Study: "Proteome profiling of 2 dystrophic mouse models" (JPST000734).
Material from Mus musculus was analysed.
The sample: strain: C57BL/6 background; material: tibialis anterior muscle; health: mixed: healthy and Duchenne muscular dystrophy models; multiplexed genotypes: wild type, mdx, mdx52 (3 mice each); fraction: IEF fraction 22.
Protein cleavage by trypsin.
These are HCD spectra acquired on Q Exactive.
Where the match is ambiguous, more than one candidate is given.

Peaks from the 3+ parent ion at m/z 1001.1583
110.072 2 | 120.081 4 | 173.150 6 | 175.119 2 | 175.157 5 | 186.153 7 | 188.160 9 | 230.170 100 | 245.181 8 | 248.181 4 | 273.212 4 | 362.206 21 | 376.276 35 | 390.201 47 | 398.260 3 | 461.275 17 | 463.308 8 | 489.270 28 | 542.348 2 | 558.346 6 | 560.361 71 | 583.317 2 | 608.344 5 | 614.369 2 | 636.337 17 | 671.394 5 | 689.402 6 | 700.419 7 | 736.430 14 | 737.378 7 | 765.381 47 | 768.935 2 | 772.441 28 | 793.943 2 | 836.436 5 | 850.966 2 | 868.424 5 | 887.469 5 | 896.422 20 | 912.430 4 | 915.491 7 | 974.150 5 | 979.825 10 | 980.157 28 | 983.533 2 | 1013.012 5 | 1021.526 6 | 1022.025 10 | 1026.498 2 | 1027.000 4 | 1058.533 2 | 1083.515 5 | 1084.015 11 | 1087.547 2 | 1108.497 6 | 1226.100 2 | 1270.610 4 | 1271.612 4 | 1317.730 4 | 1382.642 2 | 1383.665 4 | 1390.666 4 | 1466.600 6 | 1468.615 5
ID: (+229.16)-C(+57.02)VFEMPN(+0.98)ENDK(+229.16)LNDM(+15.99)EPSK(+229.16) [fairly high, 90%]; or (+229.16)-C(+57.02)VFEMPNEN(+0.98)DK(+229.16)LNDM(+15.99)EPSK(+229.16) [very low, 5%]
The peaks do not settle the modification site.
PTMs: a TMT 6/10/11-plex tag on the N-terminus, carbamidomethylation on C1, deamidation on N7, a TMT 6/10/11-plex tag on K11, oxidation on M15 and a TMT 6/10/11-plex tag on K19
Calculated mass: 3000.4487 Da
Matched intensity: 77%
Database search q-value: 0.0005
Source protein: Vesicle-associated membrane protein-associated protein A (Vapa, Q9WV55)
Precursor neutral mass: 3000.453 Da
Peak labels, assuming the first: {"120.081": "Imm-F", "230.170": "intact tag", "362.206": "a(1)", "376.276": "y(1)", "390.201": "b(1)", "461.275": "a(2)", "463.308": "y(2)", "489.270": "b(2)", "542.348": "y(3)-H2O", "560.361": "y(3)", "608.344": "a(3)", "636.337": "b(3)", "671.394": "y(4)-H2O", "689.402": "y(4)", "700.419": "internal NDK(+229.16)L", "765.381": "b(4)", "772.441": "y(5)-CH4SO", "836.436": "y(5)", "868.424": "a(5)", "887.469": "y(6)-CH4SO", "896.422": "b(5)", "979.825": "prec-CH4SO 3+", "980.157": "prec-CH4SO 3+ M+1", "1083.515": "b(14) 2+", "1084.015": "b(14) 2+ M+1", "1108.497": "b(7)", "1466.600": "b(10)"}